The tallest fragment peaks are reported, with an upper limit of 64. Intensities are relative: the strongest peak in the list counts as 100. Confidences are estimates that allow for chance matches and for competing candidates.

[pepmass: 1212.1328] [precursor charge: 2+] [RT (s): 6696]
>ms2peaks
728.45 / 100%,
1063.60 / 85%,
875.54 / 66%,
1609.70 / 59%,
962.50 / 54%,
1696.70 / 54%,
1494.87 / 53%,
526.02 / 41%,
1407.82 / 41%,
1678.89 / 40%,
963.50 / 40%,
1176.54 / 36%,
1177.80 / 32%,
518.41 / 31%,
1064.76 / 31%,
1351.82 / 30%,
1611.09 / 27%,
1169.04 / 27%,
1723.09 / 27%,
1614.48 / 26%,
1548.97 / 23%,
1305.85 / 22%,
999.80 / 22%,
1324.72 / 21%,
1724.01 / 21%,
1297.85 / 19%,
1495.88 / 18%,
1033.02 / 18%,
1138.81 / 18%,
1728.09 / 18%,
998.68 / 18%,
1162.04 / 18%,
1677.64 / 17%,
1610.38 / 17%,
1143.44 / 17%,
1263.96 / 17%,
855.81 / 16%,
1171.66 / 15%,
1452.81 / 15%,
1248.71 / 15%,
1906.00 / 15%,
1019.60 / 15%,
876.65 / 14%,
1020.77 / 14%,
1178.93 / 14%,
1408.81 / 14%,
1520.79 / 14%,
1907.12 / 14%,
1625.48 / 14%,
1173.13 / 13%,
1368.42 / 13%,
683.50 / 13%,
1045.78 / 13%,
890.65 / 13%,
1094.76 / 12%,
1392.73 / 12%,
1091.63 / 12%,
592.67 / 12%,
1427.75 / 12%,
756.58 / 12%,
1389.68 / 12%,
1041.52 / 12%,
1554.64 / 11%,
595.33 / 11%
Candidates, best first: {"DGISGGTIIDSGSSITSFPLPVFR": 0.90}
Chemical formula: C108H171N27O36
Precursor mass error: +5.4 ppm
Matched intensity: 51%
Source protein: Peptidase A1 domain-containing protein (LOC123093674, A0A3B6IZ14)
Residues: 314-337
Precursor neutral mass: 2422.251 Da
Order not fixed by the main ion series: D1-I8, G12-S13, P19-L20, P21-R24
Assignments:
518.41 → y4
683.50 → b8-H2O
728.45 → y6
875.54 → y7
876.65 → y7 M+1
962.50 → y8
963.50 → y8 M+1
998.68 → b11-H2O
1063.60 → y9
1064.76 → y9 M+1
1176.54 → y10
1263.96 → y11
1407.82 → y13
1408.81 → y13 M+1
1494.87 → y14
1495.88 → y14 M+1
1520.79 → a17
1548.97 → b17
1609.70 → y15
1723.09 → y16
1724.01 → y16 M+1
1906.00 → b20
1907.12 → b20 M+1

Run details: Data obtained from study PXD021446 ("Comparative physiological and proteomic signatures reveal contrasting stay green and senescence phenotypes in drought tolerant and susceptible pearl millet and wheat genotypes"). The study's record names Triticum aestivum and [Pennisetum] glaucum subsp. monodii. Sample details: extract: total protein, SDS-PAGE pre-fractionated, in-gel tryptic digest. Digestion: trypsin. The measurements used LTQ Orbitrap Elite as the mass spectrometer and CID for fragmentation. MS2 resolution: low (0.5 m/z tolerance).